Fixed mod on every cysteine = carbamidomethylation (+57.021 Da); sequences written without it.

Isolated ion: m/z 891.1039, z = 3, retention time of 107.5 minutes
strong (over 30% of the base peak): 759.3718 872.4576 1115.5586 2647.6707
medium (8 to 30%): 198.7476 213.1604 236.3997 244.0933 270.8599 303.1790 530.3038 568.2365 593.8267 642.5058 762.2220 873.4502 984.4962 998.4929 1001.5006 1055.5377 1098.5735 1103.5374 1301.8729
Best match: NANDGISIAQTTEGALNEINN[Deamidated]NLQR
Probability: 0.70
Other candidates: NANDGISIAQTTEGALNEIN[Deamidated]NNLQR, 0.15
These differ only in where the modification sits.
Precursor neutral mass: 2670.290 Da
Fragment ions for the first candidate: 303.1790 [y(2)], 530.3038 [y(4)], 759.3718 [y(6)], 872.4576 [y(7)], 1001.5006 [y(8)], 568.2365 [b(6)-NH3], 244.0933 [internal-NE]

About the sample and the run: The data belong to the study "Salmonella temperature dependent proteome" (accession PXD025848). The sample was obtained from Salmonella enterica subsp. enterica serovar Typhimurium str. 14028S. Late-log cells lysed in 9.3 M urea; DTT reduction, iodoacetamide alkylation, LysC/trypsin digestion; nano-LC on PepMap C18 (50 cm, 180 min gradient) with Q Exactive Plus, data-dependent MS/MS, label-free quantification. Conditions of this sample: strain: 14028s (NCTC 12023); genotype: wild type; material: whole cell lysate; treatment: growth temperature 20 °C; medium: LB medium. Peptides were generated by digestion with trypsin.